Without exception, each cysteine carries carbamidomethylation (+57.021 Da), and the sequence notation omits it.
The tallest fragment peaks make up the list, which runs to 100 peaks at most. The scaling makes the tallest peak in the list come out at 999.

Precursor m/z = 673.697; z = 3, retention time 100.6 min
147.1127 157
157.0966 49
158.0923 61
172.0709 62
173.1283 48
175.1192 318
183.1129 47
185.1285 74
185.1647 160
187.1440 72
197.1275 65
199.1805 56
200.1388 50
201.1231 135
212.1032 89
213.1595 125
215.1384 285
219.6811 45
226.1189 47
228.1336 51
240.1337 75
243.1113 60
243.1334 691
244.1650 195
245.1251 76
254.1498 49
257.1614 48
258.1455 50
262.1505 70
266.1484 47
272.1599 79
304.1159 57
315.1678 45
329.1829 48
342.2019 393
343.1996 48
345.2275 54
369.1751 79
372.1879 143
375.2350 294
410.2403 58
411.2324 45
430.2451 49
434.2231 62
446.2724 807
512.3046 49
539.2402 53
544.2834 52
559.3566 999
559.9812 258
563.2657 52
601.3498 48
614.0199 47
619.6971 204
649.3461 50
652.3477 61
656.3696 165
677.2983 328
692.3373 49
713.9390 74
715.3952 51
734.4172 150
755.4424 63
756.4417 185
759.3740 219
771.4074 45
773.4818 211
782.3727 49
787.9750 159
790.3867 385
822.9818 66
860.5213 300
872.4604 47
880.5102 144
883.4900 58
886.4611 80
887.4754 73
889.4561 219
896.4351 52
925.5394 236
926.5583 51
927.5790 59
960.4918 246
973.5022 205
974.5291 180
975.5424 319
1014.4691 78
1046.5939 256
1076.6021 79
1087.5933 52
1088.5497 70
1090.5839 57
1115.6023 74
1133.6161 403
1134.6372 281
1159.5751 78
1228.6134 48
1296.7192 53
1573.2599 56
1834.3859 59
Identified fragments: 158.0923 is y1-NH3; 173.1283 is int LS-CO; 175.1192 is y1; 183.1129 is int LS-H2O; 185.1285 is int LA; 185.1647 is int VL-CO; 201.1231 is int LS; 213.1595 is int VL; 215.1384 is a2; 243.1334 is b2; 245.1251 is y2-NH3; 254.1498 is int LSA-H2O; 262.1505 is y2; 272.1599 is int LSA; 304.1159 is int DST; 342.2019 is b3; 375.2350 is y3; 446.2724 is y4; 512.3046 is b5; 559.3566 is y5; 773.4818 is y7; 860.5213 is y8; 886.4611 is b8; 973.5022 is b9; 975.5424 is y9; 1046.5939 is y10; 1115.6023 is y11-H2O; 1133.6161 is y11; 1159.5751 is b11
Peptide call: LEVLGCTLSADSTLLAISR [almost certain]
Modifications: only the fixed ones | Monoisotopic mass: 2018.0718 Da | Intensity explained: 50% | Protein match: F-box/LRR-repeat protein 12 (FBXL12, Q9NXK8) | Order not shown by the fragments: L1-E2, L4-G5, C6-L8, T13-L14

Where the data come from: The sample is from Homo sapiens. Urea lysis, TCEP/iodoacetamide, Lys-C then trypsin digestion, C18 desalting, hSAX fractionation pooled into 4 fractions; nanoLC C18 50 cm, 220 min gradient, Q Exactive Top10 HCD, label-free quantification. Conditions of this sample: strain: NB4; material: cells; medium: RPMI-1640; method: label-free nanoLC-MS/MS, Q Exactive, Top10 HCD. Protease for the digest: trypsin. The fragmentation method was HCD.